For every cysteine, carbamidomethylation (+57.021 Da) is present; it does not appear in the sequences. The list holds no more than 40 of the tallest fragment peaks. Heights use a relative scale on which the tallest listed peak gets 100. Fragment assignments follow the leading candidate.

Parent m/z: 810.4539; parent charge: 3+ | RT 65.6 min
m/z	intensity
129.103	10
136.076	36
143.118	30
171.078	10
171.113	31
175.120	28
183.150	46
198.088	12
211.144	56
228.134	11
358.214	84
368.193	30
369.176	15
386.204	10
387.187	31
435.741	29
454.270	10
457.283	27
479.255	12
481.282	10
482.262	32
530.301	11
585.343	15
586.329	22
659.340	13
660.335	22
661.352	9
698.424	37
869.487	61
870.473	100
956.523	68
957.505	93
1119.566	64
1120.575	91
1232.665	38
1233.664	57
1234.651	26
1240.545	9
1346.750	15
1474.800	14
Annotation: [(175.120, "y1"), (660.335, "y5"), (870.473, "y7"), (435.741, "y7(2+)"), (957.505, "y8"), (479.255, "y8(2+)"), (1120.575, "y9"), (1233.664, "y10"), (1346.750, "y11"), (1474.800, "y12"), (171.113, "b2"), (386.204, "b4"), (368.193, "b4-18"), (369.176, "b4-17"), (481.282, "b5-18"), (482.262, "b5-17"), (143.118, "a2"), (358.214, "a4"), (183.150, "IP-28 internal"), (211.144, "IP internal"), (228.134, "LN internal"), (457.283, "PLFV internal"), (585.343, "PLFVQ internal"), (698.424, "PLFVQL internal"), (136.076, "imm(Y)")]
Sequence: GLNTIPLFVQLLYSPIENIQ[Deamidated]R - 45%; or GLNTIPLFVQLLYSPIEN[Deamidated]IQR - 45%
Localization is not certain.
Protein match: Catenin beta-1 (CTNNB1, P35222); Residues: 592-612; Protein's organism: Homo sapiens; Precursor neutral mass: 2428.340 Da

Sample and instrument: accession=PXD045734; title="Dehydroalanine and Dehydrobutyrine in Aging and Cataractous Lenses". Sampled organism(s): Homo sapiens. For digestion, trypsin was used. MS2 spectra: HCD, acquired on Q Exactive.